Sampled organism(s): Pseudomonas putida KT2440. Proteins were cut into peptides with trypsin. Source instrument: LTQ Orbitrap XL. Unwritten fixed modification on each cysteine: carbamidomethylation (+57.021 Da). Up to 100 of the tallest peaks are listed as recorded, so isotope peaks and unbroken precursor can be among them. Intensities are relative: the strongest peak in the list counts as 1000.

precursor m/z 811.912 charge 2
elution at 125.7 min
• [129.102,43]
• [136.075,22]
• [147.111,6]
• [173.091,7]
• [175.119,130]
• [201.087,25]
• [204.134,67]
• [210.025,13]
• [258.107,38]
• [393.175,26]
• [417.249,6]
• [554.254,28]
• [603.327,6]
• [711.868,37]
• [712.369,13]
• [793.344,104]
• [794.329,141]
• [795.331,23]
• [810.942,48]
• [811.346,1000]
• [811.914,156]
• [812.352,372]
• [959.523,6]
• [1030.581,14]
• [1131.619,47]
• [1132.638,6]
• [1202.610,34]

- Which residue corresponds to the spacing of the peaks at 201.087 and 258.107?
  The distance between the peaks is 57.020, which fits the residue mass of glycine (G), 57.021.

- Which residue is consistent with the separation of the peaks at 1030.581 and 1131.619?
  The difference is 101.038, which corresponds to threonine (T), residue mass 101.048.

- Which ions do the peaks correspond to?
  * 129.102 = y1-18
* 136.075 = Y immonium
* 147.111 = y1
* 173.091 = a2
* 201.087 = b2
* 204.134 = y2
* 258.107 = b3
* 393.175 = internal GYAT
* 417.249 = y4
* 603.327 = y5
* 711.868 = y13^2
* 712.369 = y13^2+i
* 811.914 = p^2
* 959.523 = y8
* 1030.581 = y9
* 1131.619 = y10

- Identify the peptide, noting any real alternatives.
  - AEGYATADKLWNVGK: 95%

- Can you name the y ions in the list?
  y1, y2, y4, y5, y8, y9, y10 and y13.

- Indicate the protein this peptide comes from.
  Soluble lytic transglycosylase (PP_2130, Q88L07), residues 158 to 172.

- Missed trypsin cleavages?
  1 in total, after K9.

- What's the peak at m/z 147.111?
  That's y1 at m/z 147.111, in other words the last residue (K), charge 1+.